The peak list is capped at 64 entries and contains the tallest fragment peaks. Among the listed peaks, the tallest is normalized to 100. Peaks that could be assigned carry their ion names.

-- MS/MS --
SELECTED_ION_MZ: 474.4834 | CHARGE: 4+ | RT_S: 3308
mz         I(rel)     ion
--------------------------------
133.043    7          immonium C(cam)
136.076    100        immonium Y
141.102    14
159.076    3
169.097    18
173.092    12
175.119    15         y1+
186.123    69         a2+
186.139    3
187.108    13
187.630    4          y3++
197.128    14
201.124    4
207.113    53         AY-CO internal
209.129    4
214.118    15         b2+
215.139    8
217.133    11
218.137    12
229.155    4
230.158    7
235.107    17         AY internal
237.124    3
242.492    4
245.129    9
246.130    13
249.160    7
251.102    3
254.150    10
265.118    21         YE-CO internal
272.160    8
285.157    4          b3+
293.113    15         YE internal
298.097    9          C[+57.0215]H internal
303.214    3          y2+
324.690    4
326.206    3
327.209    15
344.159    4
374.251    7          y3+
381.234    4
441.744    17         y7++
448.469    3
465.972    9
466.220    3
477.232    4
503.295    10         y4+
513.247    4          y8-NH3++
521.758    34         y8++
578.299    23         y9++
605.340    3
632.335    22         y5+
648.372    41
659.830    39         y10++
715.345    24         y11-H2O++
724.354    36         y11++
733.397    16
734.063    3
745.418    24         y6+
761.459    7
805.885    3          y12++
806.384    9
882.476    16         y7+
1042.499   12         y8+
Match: NVAYEYLC[+57.0215]HLEEAKR - very high
PTMs: carbamidomethylation on C8
Chemical formula: C83H127N23O26S
Calculated mass: 1893.9043 Da
Species: Homo sapiens
Order taken from the database: N1-V2

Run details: Sample organism: Homo sapiens. Sample conditions: strain: HCA2-hTert; material: primary fibroblasts; genotype: wild type; treatment: heavy SILAC labeling (13C6 Arg, 13C6 Lys); time: 4 days of labeling; medium: SILAC MEM with 15% dialyzed FBS; setting: confluent quiescent culture; fraction: 4. Fragmentation was carried out by HCD.